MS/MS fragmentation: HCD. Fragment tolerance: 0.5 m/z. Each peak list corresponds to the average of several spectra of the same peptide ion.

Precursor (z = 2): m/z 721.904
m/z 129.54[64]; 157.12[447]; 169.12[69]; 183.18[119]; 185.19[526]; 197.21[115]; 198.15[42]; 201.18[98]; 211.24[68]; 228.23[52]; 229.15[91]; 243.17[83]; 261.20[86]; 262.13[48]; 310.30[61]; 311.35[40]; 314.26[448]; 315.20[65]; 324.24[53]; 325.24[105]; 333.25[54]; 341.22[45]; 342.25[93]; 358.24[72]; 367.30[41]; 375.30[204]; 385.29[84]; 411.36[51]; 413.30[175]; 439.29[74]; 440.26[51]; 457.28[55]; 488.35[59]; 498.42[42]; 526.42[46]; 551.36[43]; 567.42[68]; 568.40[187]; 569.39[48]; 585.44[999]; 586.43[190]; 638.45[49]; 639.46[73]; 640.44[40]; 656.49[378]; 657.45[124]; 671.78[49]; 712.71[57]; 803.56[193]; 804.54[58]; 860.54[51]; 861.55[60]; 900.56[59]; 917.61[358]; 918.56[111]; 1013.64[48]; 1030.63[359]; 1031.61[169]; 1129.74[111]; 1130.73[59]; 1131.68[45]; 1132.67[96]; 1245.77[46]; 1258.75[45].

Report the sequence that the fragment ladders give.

A precursor at m/z 721.904 with charge 2+ means a neutral mass of 1441.793 Da.

y fragments, read from the C-terminus, starting with one water and one proton (19.018):
y2 261.20: +242.18 = a mass that would fit E + L/I, or K/Q + N
y3 375.30: +114.10 = N
y4 488.35: +113.05 = L/I
y5 585.44: +97.09 = P
y6 656.49: +71.05 = A
y7 803.56: +147.07 = F
y8 917.61: +114.05 = N
y9 1030.63: +113.02 = L/I
y10 1129.74: +99.11 = V
y11 1258.75: +129.01 = E
End of the y ladder to MH+: 184.05 = a mass that would fit A + L/I, or P + S

b series | from N-terminus | start H+ (1.007):
b2 185.19: +184.18 = a mass that would fit A + L/I, or P + S
b3 314.26: +129.07 = E
b4 413.30: +99.04 = V
b5 526.42: +113.12 = L/I
b6 640.44: +114.02 = N

That gives <184.18>EVLNFAPLN<242.18>; these steps do not settle the rest. L is written for L/I.

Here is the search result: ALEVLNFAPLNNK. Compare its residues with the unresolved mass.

The gap of 184.18 is AL, calculated 184.121.
The gap of 242.18 is NK, calculated 242.138.
Whole peptide: calculated 1441.793 Da, measured 1441.793.

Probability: 99%
Peak labels:
- 261.20: y2
- 375.30: y3
- 488.35: y4
- 585.44: y5
- 656.49: y6
- 803.56: y7
- 917.61: y8
- 1030.63: y9
- 1129.74: y10
- 1258.75: y11
- 185.19: b2
- 314.26: b3
- 413.30: b4
- 526.42: b5
- 640.44: b6
- 243.17: y2-H2O
- 358.24: y3-NH3
- 567.42: y5-H2O
- 568.40: y5-NH3
- 638.45: y6-H2O
- 639.46: y6-NH3
- 900.56: y8-NH3
- 1013.64: y9-NH3
- 157.12: a2
- 385.29: a4
- 498.42: a5
- 569.39: y5-NH3 isotope
- 586.43: y5 isotope
- 657.45: y6 isotope
- 804.54: y7 isotope
- 918.56: y8 isotope
- 1031.61: y9 isotope
- 1130.73: y10 isotope